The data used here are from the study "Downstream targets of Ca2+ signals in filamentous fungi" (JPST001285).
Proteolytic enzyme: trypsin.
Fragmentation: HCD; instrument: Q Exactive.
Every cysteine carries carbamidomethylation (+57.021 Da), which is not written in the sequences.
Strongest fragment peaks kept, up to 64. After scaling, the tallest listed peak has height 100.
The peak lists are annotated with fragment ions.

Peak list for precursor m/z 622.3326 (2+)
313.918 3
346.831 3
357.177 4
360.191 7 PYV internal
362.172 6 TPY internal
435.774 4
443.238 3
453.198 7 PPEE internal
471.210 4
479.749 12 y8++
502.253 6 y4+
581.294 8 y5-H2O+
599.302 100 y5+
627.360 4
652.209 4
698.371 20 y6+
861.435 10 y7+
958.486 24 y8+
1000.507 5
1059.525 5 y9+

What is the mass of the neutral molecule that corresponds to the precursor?
Take the m/z, subtract 1.00728, multiply what remains by 2, and you get 1242.651 Da.

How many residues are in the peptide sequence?
11 residues long.

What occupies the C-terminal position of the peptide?
K (lysine).

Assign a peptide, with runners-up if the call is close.
ALTPYVPPEEK [high]